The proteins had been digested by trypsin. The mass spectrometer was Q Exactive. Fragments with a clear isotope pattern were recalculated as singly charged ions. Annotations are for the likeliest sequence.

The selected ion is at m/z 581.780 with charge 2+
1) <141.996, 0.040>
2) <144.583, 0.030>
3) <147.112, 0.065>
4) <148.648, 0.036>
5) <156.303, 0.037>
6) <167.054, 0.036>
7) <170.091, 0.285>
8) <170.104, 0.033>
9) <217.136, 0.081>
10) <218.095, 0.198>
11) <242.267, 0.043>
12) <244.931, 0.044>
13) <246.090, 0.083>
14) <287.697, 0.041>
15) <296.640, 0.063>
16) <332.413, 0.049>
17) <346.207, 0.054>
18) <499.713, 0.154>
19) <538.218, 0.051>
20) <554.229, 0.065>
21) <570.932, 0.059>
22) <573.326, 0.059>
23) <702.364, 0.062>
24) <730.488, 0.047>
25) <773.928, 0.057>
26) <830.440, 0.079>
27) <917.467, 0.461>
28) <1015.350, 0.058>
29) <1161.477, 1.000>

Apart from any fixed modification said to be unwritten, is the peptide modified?
No.

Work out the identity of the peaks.
y1 (147.112), y3 (346.207), y5 (573.326), y6 (702.364), y7 (830.440), y8 (917.467), b2 (246.090), a2 (218.095)

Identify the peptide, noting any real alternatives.
NMSQEQVAQK
Posterior probability: 99%

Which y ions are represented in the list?
y1, y3, y5, y6, y7 and y8.

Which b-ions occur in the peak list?
b2.

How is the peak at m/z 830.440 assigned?
Peak m/z 830.440 -> y7: the last 7 residues (QEQVAQK), charge 1+.

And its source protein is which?
Nondiscriminating glutamyl-tRNA synthetase EARS2, mitochondrial (EARS2, Q5JPH6), residues 169 to 178.